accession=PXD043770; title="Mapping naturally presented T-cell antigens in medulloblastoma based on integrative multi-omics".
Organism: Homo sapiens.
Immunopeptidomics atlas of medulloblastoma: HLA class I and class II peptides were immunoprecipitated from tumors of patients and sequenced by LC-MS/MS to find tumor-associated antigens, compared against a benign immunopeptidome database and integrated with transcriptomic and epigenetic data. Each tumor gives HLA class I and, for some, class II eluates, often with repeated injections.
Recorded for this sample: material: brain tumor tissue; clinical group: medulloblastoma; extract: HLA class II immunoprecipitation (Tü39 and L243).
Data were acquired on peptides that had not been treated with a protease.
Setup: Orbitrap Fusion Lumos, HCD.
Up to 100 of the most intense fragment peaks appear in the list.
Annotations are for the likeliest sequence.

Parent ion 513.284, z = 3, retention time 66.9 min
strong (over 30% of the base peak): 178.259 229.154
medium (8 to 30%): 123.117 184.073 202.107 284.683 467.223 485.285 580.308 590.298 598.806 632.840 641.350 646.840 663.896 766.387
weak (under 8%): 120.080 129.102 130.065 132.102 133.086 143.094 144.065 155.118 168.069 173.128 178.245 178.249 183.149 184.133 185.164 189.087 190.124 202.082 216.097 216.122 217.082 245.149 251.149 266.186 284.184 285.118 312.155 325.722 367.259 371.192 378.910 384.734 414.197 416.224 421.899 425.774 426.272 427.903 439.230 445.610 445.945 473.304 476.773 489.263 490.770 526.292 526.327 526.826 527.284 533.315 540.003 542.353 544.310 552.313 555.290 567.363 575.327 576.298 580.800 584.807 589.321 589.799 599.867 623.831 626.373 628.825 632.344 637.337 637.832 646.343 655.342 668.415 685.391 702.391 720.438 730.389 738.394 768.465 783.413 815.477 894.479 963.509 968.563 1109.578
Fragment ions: 132.102: y1 +L, 229.154: y2 +P, 217.082: b2 +DT, 467.223: b4 +LH, 580.308: b5 +I, 766.387: b6 +W, 894.479: b7 +K, 1109.578: b9 +TN, 555.290: b9^2, 598.806: b10^2 +S, 655.342: b11^2 +L, 526.292: y5-17, 312.155: b3-18, 439.230: b7-17^2, 489.263: b8-18^2, 589.799: b10-18^2, 590.298: b10-17^2, 646.343: b11-18^2, 646.840: b11-17^2, 189.087: a2, 552.313: a5, 738.394: a6
Top candidate: DTLHIWKTNSLPL
Probability: 0.75
Competing matches: DTIHIWKTNSLPL 0.25
Leucine and isoleucine cannot be told apart here.